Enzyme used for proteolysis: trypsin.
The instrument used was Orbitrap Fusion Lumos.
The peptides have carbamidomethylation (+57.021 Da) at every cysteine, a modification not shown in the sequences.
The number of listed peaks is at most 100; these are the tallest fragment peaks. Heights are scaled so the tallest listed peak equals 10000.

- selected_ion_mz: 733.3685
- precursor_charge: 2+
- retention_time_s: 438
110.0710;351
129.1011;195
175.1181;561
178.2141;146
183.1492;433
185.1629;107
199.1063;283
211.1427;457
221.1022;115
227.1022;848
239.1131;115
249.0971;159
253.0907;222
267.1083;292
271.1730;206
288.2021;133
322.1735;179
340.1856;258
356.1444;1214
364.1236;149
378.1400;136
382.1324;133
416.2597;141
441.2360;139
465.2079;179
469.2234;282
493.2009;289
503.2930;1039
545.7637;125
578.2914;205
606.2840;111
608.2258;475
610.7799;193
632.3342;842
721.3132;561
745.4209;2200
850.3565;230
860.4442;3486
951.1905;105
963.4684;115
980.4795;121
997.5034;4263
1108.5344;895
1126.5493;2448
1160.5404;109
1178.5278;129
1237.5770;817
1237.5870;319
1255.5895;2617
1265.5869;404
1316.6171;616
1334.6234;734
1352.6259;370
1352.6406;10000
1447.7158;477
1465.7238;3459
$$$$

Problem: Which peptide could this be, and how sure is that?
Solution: IPEEHDLESQIR (almost certain, 99%)

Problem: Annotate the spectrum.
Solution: 175.12 y1 | 288.20 y2 | 416.26 y3 | 503.29 y4 | 632.33 y5 | 745.42 y6 | 860.44 y7 | 997.50 y8 | 1126.55 y9 | 1255.59 y10 | 1352.64 y11 | 211.14 b2 | 340.19 b3 | 469.22 b4 | 606.28 b5 | 721.31 b6 | 1178.53 b10 | 271.17 y2-NH3 | 980.48 y8-NH3 | 1108.53 y9-H2O | 1237.58 y10-H2O | 1334.62 y11-H2O | 322.17 b3-H2O | 183.15 a2 | 441.24 a4 | 578.29 a5 | 1465.72 precursor | 199.11 internal PE-CO | 227.10 internal PE | 239.11 internal EH-CO | 249.10 internal EH-H2O | 253.09 internal HD | 267.11 internal EH | 356.14 internal PEE | 364.12 internal EHD-H2O | 382.13 internal EHD | 493.20 internal PEEH | 608.23 internal PEEHD | 110.07 imm(H)

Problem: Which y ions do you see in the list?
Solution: y1, y2, y3, y4, y5, y6, y7, y8, y9, y10 and y11.

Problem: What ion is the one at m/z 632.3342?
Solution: The ion y5 gives the peak at m/z 632.3342; it corresponds to the last 5 residues (ESQIR), charge 1+.

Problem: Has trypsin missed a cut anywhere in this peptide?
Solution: No, none.